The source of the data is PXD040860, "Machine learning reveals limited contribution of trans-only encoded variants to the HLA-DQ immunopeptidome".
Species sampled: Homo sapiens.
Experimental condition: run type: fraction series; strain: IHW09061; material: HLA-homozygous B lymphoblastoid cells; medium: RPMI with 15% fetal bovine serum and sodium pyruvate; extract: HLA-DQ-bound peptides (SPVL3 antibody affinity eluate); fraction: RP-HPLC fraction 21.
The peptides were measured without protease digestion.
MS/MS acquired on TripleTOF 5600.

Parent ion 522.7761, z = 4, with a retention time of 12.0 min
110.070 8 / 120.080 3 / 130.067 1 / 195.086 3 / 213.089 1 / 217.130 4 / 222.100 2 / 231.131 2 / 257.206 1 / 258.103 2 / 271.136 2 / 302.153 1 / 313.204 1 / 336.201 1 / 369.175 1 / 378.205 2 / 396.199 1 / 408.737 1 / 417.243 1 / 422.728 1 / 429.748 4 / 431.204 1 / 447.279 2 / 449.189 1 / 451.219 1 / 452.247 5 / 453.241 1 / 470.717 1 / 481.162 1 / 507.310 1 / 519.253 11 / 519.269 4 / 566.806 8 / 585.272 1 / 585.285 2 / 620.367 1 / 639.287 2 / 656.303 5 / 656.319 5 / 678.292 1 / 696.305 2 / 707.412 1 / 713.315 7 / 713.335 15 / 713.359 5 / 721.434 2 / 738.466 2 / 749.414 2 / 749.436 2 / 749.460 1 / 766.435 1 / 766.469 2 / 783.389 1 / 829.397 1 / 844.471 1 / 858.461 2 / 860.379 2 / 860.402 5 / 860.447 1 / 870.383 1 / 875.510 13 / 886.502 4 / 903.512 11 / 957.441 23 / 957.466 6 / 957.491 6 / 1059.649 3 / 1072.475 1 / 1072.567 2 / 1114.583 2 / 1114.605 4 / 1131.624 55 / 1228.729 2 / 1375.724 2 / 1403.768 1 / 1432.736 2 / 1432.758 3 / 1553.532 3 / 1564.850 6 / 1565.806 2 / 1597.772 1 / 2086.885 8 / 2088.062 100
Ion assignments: 2088.062 = parent | 1131.624 = b9 | 713.335 = y6 | 875.510 = a7 | 903.512 = b7 | 519.253 = y4 | 110.070 = imm(H) | 957.466 = y8 | 957.491 = y16-18^2 | 452.247 = b7^2 | 860.402 = y7 | 656.319 = y5 | 886.502 = b7-17 | 120.080 = imm(F) | 1432.758 = b12 | 1114.583 = b9-17 | 1375.724 = b11 | 696.305 = y6-17 | 749.414 = b6-17 | 258.103 = y2-18 | 639.287 = y5-17 | 766.435 = b6 | 1072.475 = y9 | 470.717 = y8-17^2 | 302.153 = int. PFG
Proposed sequence: RPRVAWHIDPFGHSREQ
Posterior probability: 99%
Calculated mass: 2087.0562 Da | Precursor mass error: +9.1 ppm | Share of listed intensity explained: 64% | Bonds covered: 8 of 16 | Precursor neutral mass: 2087.075 Da